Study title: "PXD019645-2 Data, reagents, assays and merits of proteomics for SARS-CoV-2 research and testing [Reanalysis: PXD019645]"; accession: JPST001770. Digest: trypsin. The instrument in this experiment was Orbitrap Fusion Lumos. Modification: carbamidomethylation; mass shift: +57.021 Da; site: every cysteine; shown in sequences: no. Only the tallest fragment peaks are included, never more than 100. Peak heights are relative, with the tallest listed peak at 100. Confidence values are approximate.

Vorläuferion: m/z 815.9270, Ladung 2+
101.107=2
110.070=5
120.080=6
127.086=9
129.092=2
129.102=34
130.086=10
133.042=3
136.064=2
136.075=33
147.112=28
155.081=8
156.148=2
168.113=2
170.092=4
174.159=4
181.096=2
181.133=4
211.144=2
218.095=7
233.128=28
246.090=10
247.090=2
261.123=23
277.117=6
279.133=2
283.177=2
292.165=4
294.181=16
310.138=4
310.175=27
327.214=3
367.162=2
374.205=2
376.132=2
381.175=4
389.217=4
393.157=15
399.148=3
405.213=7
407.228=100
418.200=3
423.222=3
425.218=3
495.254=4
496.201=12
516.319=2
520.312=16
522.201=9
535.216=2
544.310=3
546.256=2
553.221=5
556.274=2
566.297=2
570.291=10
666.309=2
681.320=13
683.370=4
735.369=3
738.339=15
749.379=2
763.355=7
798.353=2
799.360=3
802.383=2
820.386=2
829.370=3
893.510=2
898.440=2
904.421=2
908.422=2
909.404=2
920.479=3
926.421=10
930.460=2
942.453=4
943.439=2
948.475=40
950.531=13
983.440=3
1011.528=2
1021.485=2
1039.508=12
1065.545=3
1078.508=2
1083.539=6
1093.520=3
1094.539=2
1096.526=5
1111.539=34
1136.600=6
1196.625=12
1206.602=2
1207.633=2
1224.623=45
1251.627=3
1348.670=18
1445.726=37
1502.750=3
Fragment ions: 407.228 y3, 1224.623 b12, 948.475 b10, 1445.726 y13, 129.102 y1-18, 1111.539 b11, 136.075 imm. Y, 233.128 int(PY-28), 147.112 y1, 310.175 y2, 261.123 int(PY), 1348.670 y12, 520.312 y4, 738.339 b8, 950.531 y8, 681.320 b7, 1196.625 a12, 496.201 int(PPDAD), 130.086 y1-17, 127.086 int(GP-28), 155.081 int(GP), 1136.600 y10, 1083.539 a11, 553.221 int(PPDADG), 310.138 int(PPD), 381.175 int(PPDA), 495.254 b5, 292.165 y2-18, 683.370 y5, 389.217 y3-18, 920.479 a10, 418.200 b9^2, 1502.750 y14, 1251.627 y11, 1093.520 b11-18, 399.148 int(PDAD), 1206.602 b12-18, 374.205 int(PLY), 211.144 int(PL), 566.297 b6, 168.113 b2-18, 101.107 a1, 367.162 int(GPPD), 930.460 b10-18, 893.510 y7, 556.274 b11^2, 283.177 b3
Peptide: KGPPDADGPLYLPYK
ID confidence: confident
Modified residues: none | Theoretical neutral mass: 1629.8403 Da | Error: -0.5 ppm | Share of listed intensity explained: 74% | Backbone bonds with an ion: 14 of 14 | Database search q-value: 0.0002 | Neutral mass: 1629.839 Da